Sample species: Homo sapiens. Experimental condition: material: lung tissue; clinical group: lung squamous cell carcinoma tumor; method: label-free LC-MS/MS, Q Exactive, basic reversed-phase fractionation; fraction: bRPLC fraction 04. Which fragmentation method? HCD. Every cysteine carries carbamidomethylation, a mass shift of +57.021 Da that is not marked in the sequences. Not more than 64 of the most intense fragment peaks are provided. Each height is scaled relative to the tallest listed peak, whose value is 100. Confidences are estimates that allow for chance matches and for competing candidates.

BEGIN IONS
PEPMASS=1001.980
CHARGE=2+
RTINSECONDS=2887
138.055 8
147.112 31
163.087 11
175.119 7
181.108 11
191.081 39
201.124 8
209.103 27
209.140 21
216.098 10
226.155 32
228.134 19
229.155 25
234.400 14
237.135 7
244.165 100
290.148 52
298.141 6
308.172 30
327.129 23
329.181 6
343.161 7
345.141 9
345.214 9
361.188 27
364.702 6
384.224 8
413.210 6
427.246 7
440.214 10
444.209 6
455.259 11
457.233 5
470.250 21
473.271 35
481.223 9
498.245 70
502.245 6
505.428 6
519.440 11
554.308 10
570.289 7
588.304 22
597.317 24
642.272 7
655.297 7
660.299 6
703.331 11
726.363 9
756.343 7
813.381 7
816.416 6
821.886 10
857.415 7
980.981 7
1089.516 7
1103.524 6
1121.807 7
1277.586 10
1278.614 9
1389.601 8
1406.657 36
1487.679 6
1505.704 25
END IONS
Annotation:
* 147.112 = y1
* 244.165 = y2
* 345.214 = y3
* 473.271 = y5
* 588.304 = y6
* 703.331 = y7
* 816.416 = y8
* 1089.516 = y10
* 1277.586 = y12
* 1406.657 = y13
* 1505.704 = y14
* 821.886 = y15++
* 857.415 = y16++
* 191.081 = b1
* 290.148 = b2
* 361.188 = b3
* 498.245 = b4
* 597.317 = b5
* 726.363 = b6
* 813.381 = b7
* 226.155 = y2-H2O
* 384.224 = y4-H2O
* 455.259 = y5-H2O
* 570.289 = y6-H2O
* 1389.601 = y13-NH3
* 1487.679 = y14-H2O
* 163.087 = a1
* 470.250 = a4
* 181.108 = AH-CO internal
* 209.103 = AH internal
* 209.140 = HV-CO internal
* 237.135 = HV internal
* 308.172 = VAH internal
* 345.141 = DAGT internal
Proposed sequence: [+43.0058]-FVAHVESTCLLDDAGTPK
Probability: 0.99
Alternatives: -
Modifications: carbamylation on the N-terminus | Species: Homo sapiens | Precursor neutral mass: 2001.945 Da